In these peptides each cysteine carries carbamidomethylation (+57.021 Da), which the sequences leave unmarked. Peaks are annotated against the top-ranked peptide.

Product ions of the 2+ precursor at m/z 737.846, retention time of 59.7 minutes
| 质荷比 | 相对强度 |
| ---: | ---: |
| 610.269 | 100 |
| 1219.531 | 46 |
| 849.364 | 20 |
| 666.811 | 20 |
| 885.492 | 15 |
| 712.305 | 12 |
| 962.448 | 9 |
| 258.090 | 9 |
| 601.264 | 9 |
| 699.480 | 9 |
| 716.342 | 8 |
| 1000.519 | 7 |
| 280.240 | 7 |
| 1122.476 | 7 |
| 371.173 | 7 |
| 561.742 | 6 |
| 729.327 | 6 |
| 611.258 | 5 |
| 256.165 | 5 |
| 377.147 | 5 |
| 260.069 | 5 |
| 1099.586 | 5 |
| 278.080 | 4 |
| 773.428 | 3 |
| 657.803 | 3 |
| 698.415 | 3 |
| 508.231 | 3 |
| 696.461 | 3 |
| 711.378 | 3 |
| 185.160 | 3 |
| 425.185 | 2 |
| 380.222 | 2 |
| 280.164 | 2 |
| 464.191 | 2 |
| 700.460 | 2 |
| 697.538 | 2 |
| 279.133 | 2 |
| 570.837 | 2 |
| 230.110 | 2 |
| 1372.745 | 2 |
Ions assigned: 464.191 y3 +CER; 611.258 y4 +F; 712.305 y5 +T; 849.364 y6 +H; 425.185 y6++; 962.448 y7 +L; 1122.476 y8 +C; 561.742 y8++; 1219.531 y9 +P; 610.269 y9++; 666.811 y10++ +L; 256.165 b2 +[Carbamyl]-VL; 601.264 y9-H2O++; 657.803 y10-H2O++; 729.327 precursor-NH3++; 258.090 internal PC; 371.173 internal LPC; 508.231 internal PCLH
Best hit: [Carbamyl]-VLPCLHTFCER
Conf.: 0.99
Modifications: carbamylation on the N-terminus
Molecular formula: C63H99N19O18S2
Calculated mass: 1473.6857 Da
Share of listed intensity explained: 74%
Precursor neutral mass: 1473.677 Da

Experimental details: The sample originates from Homo sapiens. The sample: strain: BT-474; material: cultured breast cancer cells; extract: full proteome, hydrophilic strong anion exchange fractionation; fraction: 7. Protease for the digest: trypsin. Fragmentation: HCD.